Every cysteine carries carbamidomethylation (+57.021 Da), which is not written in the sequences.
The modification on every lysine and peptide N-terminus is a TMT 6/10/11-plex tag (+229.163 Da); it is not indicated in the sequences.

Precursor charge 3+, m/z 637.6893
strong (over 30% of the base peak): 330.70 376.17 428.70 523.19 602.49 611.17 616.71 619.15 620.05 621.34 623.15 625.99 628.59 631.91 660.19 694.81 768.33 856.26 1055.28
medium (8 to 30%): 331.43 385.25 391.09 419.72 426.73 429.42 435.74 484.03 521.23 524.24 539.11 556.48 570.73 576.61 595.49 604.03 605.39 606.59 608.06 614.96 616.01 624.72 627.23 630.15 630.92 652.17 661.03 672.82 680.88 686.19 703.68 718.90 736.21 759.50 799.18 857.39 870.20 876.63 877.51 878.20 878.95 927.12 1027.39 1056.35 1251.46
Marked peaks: 631.91 -> prec-H2O^3+, 523.19 -> y2, 1055.28 -> b8, 428.70 -> y5^2+, 856.26 -> y5, 694.81 -> b11^2+, 330.70 -> y3^2+, 660.19 -> y3, 768.33 -> b12^2+, 625.99 -> b10^2+, 376.17 -> y1, 435.74 -> b6^2+, 1056.35 -> b8 13C, 870.20 -> b6, 1251.46 -> b10, 799.18 -> b5, 652.17 -> b4, 680.88 -> y10^2+, 857.39 -> y5 13C, 576.61 -> b9^2+, 927.12 -> b7, 524.24 -> y2 13C, 630.15 -> y9^2+, 426.73 -> b6-H2O^2+, 661.03 -> y3 13C, 521.23 -> y7^2+
Likeliest peptide: YTGTFAGQPVHFK, confident
Elemental formula: C85[13C]8H137N19[15N]2O22
Calculated monoisotopic mass: 1910.0456 Da
Error: +0.2 ppm
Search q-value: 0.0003
Protein match: DNA topoisomerase 3-beta-1 (Top3b, Q9Z321)
Measured neutral mass: 1910.046 Da

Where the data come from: In terms of species, the sample is from Mus musculus. Digest: trypsin. The peptide ions were fragmented by CID. Fragments were measured at unit resolution, so match them within 0.5 m/z.